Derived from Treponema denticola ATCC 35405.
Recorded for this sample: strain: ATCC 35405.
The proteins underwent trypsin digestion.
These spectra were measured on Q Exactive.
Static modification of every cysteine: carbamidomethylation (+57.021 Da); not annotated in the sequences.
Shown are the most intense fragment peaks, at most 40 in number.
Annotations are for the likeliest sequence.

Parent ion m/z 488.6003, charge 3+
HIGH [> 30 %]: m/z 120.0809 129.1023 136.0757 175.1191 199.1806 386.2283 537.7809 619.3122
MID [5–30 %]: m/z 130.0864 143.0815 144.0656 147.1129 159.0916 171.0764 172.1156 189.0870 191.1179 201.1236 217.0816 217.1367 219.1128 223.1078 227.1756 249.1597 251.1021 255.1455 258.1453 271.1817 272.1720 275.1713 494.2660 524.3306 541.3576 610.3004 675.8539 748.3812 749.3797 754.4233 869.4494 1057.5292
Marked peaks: immonium Y 136.0757; internal ST-H2O 171.0764; y1 175.1191; internal ST 189.0870; a2 199.1806; internal TD 217.0816; internal YS-CO 223.1078; b2 227.1756; internal YS 251.1021; y2-NH3 255.1455; y4^2 271.1817; y2 272.1720; y6^2 386.2283; y8^2 494.2660; y4-NH3 524.3306; y9^2 537.7809; y4 541.3576; y10^2 619.3122; y11^2 675.8539; y6-NH3 754.4233; y7-NH3 869.4494; y9-NH3 1057.5292
Putative peptide: IIYSTDTELRPR (0.99)
Calculated monoisotopic mass: 1462.7780 Da
Explained intensity: 62%
Bonds covered: 8 of 11
Protein match: Metallo-beta-lactamase family protein (TDE_1541, Q73MG7)
Protein's organism: Treponema denticola
Measured neutral mass: 1462.779 Da